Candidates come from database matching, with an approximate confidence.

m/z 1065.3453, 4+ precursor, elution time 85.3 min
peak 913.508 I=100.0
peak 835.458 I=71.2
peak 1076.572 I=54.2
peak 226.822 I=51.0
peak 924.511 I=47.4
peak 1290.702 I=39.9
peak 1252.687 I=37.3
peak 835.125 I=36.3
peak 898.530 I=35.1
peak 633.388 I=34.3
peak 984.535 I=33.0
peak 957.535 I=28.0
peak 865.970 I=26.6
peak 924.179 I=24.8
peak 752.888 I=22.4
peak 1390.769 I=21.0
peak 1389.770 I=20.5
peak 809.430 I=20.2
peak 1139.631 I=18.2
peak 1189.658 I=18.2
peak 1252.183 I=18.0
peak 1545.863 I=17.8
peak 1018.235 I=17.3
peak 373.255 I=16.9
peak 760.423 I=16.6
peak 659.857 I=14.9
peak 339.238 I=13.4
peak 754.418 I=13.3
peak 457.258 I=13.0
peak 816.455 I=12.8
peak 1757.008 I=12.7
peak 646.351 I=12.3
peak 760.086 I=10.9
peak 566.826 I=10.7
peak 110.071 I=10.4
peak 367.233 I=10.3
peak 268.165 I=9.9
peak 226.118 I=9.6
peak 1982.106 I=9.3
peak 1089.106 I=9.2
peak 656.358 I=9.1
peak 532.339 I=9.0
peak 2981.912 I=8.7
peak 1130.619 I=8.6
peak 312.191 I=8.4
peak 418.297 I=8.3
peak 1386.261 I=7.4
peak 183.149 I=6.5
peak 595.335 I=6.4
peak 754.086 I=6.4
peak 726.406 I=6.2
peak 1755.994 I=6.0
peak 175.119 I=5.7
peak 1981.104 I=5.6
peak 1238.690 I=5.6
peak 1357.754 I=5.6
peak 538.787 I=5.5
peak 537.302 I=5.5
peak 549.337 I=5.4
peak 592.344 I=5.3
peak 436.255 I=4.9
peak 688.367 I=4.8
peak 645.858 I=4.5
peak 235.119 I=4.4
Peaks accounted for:
- imm. H, 110.071
- y1, 175.119
- internal-PQ, 226.118
- internal-PH, 235.119
- internal-PIG, 268.165
- internal-PIT, 312.191
- internal-PIGV, 367.233
- y3, 373.255
- b1, 418.297
- internal-PQPI, 436.255
- y9^2, 457.258
- b2, 532.339
- internal-PITPQ, 537.302
- y10^2, 538.787
- b8^2, 566.826
- internal-PQPIGV, 592.344
- b9^2, 595.335
- b3, 633.388
- y12^2, 645.858
- y6, 646.351
- b16^3, 656.358
- b10^2, 659.857
- b11^2, 688.367
- b18^3, 726.406
- b12^2, 752.888
- b19^3, 760.086
- b19^3 13C, 760.423
- b13^2, 809.430
- y8, 816.455
- b21^3, 835.125
- b21^3 13C, 835.458
- b14^2, 865.970
- b6, 898.530
- y9, 913.508
- b24^3, 924.179
- b24^3 13C, 924.511
- y10, 1076.572
- b18^2, 1089.106
- b19-18^2, 1130.619
- b19^2, 1139.631
- b9, 1189.658
- b21^2, 1252.183
- b21^2 13C, 1252.687
- y12, 1290.702
- y13, 1389.770
- y13 13C, 1390.769
- y15, 1545.863
- y17, 1755.994
- y19, 1981.104
- y19 13C, 1982.106
Best candidate: [TMTpro]-LNTPPAPHGEGELIVHPITPQPIGVVTIYPGISADVVR
Certainty: almost certain
Calculated monoisotopic mass: 4257.3486 Da; Error: +0.8 ppm; Intensity explained: 81%; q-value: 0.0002; Precursor neutral mass: 4257.352 Da

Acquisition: Proteolysis: trypsin. The mass spectrometer used for acquisition was Orbitrap Fusion Lumos.